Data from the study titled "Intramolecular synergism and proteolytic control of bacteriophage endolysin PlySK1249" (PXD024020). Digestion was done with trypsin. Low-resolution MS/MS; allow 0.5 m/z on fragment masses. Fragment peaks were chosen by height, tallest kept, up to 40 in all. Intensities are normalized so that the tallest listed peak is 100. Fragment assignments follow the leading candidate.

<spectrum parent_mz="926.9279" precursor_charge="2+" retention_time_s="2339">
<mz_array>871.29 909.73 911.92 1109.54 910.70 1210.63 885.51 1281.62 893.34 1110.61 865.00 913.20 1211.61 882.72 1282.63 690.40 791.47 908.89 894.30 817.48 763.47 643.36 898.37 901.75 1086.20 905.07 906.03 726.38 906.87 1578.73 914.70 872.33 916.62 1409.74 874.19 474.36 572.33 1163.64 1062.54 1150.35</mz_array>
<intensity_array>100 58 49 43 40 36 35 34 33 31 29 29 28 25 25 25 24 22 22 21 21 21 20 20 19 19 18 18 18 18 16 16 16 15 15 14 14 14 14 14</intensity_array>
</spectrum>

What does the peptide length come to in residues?
Residue count: 19.

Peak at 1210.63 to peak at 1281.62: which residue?
Peak-to-peak difference 70.99; matches alanine (A), residue mass 71.04.

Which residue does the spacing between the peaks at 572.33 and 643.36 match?
A gap of 71.03 fits alanine (A), residue mass 71.04.

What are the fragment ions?
  474.36 y5+
  690.40 y7+ +SE
  791.47 y8+ +T
  1109.54 y11+ +GNF
  1210.63 y12+ +T
  1281.62 y13+ +A
  1409.74 y14+ +Q
  572.33 b6+
  643.36 b7+ +A
  1062.54 b11+
  1163.64 b12+ +T
  1578.73 b16+
  726.38 b8-H2O+
  898.37 b10-NH3+
  1110.61 y11+ 13C
  1211.61 y12+ 13C
  1282.63 y13+ 13C

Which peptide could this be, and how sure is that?
1. VSDAAQATGNFTSEQAGKA, 0.90

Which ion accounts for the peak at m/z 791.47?
Assignment for m/z 791.47: y8+, i.e. the last 8 residues (TSEQAGKA), charge 1+.

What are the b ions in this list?
b6, b7, b11, b12 and b16.